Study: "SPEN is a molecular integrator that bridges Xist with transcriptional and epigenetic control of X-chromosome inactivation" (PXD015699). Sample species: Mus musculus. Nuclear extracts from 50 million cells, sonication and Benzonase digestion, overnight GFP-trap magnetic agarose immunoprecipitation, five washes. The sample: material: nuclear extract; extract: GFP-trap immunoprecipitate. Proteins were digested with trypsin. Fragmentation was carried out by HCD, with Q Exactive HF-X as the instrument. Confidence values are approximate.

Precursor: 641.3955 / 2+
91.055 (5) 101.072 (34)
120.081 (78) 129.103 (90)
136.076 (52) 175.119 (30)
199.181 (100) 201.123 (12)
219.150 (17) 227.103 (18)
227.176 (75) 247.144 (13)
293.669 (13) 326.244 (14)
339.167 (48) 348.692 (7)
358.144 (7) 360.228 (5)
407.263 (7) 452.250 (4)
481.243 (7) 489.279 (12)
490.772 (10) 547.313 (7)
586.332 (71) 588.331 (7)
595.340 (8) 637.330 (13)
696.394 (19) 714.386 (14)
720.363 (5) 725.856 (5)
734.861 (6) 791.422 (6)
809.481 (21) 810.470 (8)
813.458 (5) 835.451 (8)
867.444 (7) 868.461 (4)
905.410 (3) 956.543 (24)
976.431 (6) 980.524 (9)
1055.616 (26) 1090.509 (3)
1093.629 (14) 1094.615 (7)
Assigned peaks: 407.263 y3 +FIK, 595.340 y5 +ST, 696.394 y6 +T, 809.481 y7 +L, 956.543 y8 +F, 1055.616 y9 +V, 227.176 b2 +LI, 326.244 b3 +V, 129.103 y1-H2O, 199.181 a2, 360.228 IVF internal, 120.081 imm. F
Likeliest peptide: LIVFLTSTFIK - 0.99
Mods: none
Mass error: +1.6 ppm
Share of listed intensity explained: 48%
Observed mass: 1280.776 Da
Residues whose order the peaks leave open: S7-T8, F9-K11